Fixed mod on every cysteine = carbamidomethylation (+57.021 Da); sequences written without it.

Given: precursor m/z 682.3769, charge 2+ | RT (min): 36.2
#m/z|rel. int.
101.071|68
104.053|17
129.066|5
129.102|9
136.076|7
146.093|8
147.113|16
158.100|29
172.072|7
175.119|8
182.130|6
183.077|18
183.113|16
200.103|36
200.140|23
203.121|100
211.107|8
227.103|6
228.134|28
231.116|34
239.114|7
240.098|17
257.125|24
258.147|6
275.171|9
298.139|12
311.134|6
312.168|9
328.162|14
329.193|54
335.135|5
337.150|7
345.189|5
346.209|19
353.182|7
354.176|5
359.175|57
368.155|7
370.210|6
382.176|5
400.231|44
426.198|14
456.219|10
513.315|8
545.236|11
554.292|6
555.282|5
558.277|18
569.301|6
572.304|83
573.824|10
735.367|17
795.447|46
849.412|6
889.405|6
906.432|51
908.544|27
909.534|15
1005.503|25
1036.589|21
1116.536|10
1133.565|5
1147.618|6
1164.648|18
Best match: AQQQLNPALAPGR
Est. probability: 99%
Monoisotopic mass: 1362.7368 Da
Precursor error: +1.8 ppm
Bonds covered: 8 of 12
Precursor neutral mass: 1362.739 Da
Stretches of unproven order: A1-Q2, N6-A8, P11-G12
Peak annotations:
y1 +R: 175.12
y3 +PG: 329.19
y4 +A: 400.23
y5 +L: 513.32
y8 +NPA: 795.45
y10 +QL: 1036.59
y11 +Q: 1164.65
b2 +AQ: 200.10
b3 +Q: 328.16
b4 +Q: 456.22
b5 +L: 569.30
y3-NH3: 312.17
y11-NH3: 1147.62
b2-NH3: 183.08
b3-NH3: 311.13
int(QQL): 370.21
Q immonium: 101.07
Probable second peptide in the scan: MVQVGNYPEAQK (2+), giving y1 147.11, b2 231.12, y2 275.17, y3 346.21, b3 359.18, y5 572.30, y6 735.37, y7 849.41, y8 906.43, y9 1005.50, y10 1133.57

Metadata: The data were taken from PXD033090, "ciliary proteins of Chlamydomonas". Origin (species): Chlamydomonas reinhardtii. Recorded for this sample: strain: 21gr (CC-1690, mt+); genotype: wild type; material: cilia. The proteins had been digested by trypsin. Setup: Q Exactive HF, HCD.